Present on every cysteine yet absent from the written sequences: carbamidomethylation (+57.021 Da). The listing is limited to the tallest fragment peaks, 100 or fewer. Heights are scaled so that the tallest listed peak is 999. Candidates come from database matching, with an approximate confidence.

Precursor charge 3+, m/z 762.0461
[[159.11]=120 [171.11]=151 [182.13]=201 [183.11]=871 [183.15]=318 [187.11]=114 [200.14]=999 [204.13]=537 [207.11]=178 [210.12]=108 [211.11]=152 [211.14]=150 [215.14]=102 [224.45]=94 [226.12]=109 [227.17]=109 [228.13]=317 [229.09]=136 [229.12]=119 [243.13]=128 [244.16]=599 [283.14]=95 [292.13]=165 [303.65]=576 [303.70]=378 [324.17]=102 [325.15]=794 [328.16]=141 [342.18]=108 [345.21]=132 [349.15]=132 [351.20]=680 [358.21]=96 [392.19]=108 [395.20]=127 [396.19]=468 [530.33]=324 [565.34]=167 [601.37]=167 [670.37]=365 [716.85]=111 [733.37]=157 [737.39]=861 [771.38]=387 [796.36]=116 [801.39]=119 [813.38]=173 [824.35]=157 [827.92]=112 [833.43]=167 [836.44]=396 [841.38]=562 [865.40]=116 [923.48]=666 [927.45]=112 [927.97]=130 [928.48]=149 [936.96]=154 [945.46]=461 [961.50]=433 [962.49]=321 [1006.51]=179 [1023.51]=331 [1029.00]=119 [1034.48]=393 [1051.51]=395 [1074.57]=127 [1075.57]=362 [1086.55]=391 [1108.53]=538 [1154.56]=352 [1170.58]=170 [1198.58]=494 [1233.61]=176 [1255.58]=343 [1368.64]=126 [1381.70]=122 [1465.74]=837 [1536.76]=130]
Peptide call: none found
Measured neutral mass: 2283.116 Da

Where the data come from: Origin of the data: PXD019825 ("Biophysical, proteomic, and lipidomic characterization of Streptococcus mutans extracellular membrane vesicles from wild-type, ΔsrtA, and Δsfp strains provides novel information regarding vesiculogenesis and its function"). The sample was taken from Streptococcus mutans serotype C. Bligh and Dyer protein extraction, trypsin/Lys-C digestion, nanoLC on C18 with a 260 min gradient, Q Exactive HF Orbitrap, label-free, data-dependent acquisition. Recorded for this sample: material: cytoplasmic membrane; medium: Terleckyj defined medium; genotype: wild type. Enzyme used for proteolysis: trypsin. Instrument of acquisition: Q Exactive HF.